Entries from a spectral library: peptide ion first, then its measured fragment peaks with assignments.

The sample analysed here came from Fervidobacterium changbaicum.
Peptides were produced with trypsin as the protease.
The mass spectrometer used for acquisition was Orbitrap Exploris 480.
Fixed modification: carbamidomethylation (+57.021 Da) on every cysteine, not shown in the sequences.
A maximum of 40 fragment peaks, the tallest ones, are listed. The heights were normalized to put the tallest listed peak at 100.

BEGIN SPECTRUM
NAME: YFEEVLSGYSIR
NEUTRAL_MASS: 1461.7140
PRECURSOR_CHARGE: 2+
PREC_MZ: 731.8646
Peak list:
120.081 ; intensité 61 (F immonium)
129.102 ; intensité 12
133.043 ; intensité 11
136.076 ; intensité 62 (Y immonium)
147.112 ; intensité 12
155.118 ; intensité 13
156.568 ; intensité 7
166.086 ; intensité 27
175.119 ; intensité 34 (y1)
183.151 ; intensité 12
185.165 ; intensité 7
189.087 ; intensité 9
216.097 ; intensité 9
226.118 ; intensité 7
226.553 ; intensité 100
229.155 ; intensité 14
259.093 ; intensité 10 (int EE)
272.068 ; intensité 10
277.117 ; intensité 11 (int FE)
283.143 ; intensité 46 (a2)
311.141 ; intensité 17 (b2)
391.236 ; intensité 19
496.322 ; intensité 8
531.268 ; intensité 11
540.203 ; intensité 7
569.223 ; intensité 9 (b4)
595.315 ; intensité 9 (y5)
682.354 ; intensité 32 (y6)
683.339 ; intensité 12
705.883 ; intensité 8
717.356 ; intensité 9
795.436 ; intensité 37 (y7)
830.449 ; intensité 14
894.493 ; intensité 23 (y8)
895.524 ; intensité 12
943.535 ; intensité 9
1023.540 ; intensité 18 (y9)
1152.595 ; intensité 32 (y10)
1177.629 ; intensité 13
1306.660 ; intensité 9
END SPECTRUM
Posterior probability: 99%

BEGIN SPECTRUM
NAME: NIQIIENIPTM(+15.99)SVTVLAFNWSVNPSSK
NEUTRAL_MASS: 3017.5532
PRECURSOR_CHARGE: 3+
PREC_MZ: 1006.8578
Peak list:
136.076 ; intensité 37
169.097 ; intensité 13
200.140 ; intensité 14 (a2)
226.534 ; intensité 8
226.566 ; intensité 15
228.135 ; intensité 9 (b2)
242.150 ; intensité 7
316.166 ; intensité 15
356.192 ; intensité 24 (b3)
418.230 ; intensité 24 (y4)
469.279 ; intensité 18 (b4)
532.271 ; intensité 17 (y5)
544.772 ; intensité 15
558.290 ; intensité 10
576.274 ; intensité 17
582.362 ; intensité 8 (b5)
601.313 ; intensité 10
615.280 ; intensité 10
689.358 ; intensité 11
718.370 ; intensité 20 (y7)
744.398 ; intensité 7
817.417 ; intensité 16
904.455 ; intensité 11 (y8)
921.507 ; intensité 8 (b8-17)
930.504 ; intensité 17
938.528 ; intensité 21 (b8)
1018.494 ; intensité 10 (y9)
1059.546 ; intensité 24
1060.531 ; intensité 7
1088.536 ; intensité 41
1165.568 ; intensité 19 (y10)
1172.628 ; intensité 16
1201.620 ; intensité 36
1236.600 ; intensité 16 (y11)
1319.699 ; intensité 12
1349.687 ; intensité 9 (y12)
1435.722 ; intensité 26
1487.784 ; intensité 100
1506.792 ; intensité 20
1534.788 ; intensité 40
END SPECTRUM
Posterior probability: 99%

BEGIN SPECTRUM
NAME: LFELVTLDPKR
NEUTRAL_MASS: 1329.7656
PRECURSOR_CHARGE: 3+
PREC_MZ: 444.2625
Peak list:
120.081 ; intensité 20 (F immonium)
129.102 ; intensité 5
143.118 ; intensité 3
149.045 ; intensité 11
167.055 ; intensité 13
167.072 ; intensité 1
171.113 ; intensité 2
173.128 ; intensité 8
175.119 ; intensité 5 (y1)
185.165 ; intensité 3
187.145 ; intensité 2
197.128 ; intensité 1
200.636 ; intensité 5 (y3^2)
201.123 ; intensité 3
213.160 ; intensité 1
215.139 ; intensité 8
223.064 ; intensité 4
225.043 ; intensité 5
225.124 ; intensité 1
226.542 ; intensité 7
226.573 ; intensité 2
233.165 ; intensité 10 (a2)
243.133 ; intensité 6
249.123 ; intensité 4
261.159 ; intensité 3 (b2)
277.118 ; intensité 8
324.986 ; intensité 2
341.018 ; intensité 20
342.998 ; intensité 4
359.028 ; intensité 100
365.217 ; intensité 2 (y6^2)
390.203 ; intensité 4 (b3)
400.266 ; intensité 17 (y3)
429.089 ; intensité 7
515.292 ; intensité 5 (y4)
628.377 ; intensité 6 (y5)
688.395 ; intensité 4
729.422 ; intensité 13 (y6)
828.493 ; intensité 7 (y7)
941.581 ; intensité 3 (y8)
END SPECTRUM
Posterior probability: 99%